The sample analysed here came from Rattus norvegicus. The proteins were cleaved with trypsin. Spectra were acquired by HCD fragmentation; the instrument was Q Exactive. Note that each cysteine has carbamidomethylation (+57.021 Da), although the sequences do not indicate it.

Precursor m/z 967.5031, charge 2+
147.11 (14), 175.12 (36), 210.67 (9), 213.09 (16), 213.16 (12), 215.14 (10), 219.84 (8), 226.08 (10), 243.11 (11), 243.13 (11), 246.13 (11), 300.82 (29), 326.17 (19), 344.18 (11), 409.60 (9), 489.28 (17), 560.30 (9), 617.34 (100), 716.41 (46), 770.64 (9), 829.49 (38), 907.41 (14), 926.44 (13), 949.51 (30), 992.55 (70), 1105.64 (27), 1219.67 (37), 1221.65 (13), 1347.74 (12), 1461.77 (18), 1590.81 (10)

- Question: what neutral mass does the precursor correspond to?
  Applying (m/z − 1.00728) × 2 yields 1932.992 Da.

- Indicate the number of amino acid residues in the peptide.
  It has 17 residues.

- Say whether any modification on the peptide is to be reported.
  No, none.

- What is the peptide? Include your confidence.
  {"ETLENQNLYLVGASNIR": "confident, 99%"}

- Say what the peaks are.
  617.34: y6, 992.55: y9, 716.41: y7, 829.49: y8, 1219.67: y11, 175.12: y1, 1105.64: y10, 326.17: b3-H2O, 1461.77: y13, 489.28: y4, 213.09: b2-H2O, 1347.74: y12, 213.16: int. LV, 243.11: int. NQ, 243.13: int. LE, 344.18: b3, 1590.81: y14, 215.14: int. TL, 560.30: y5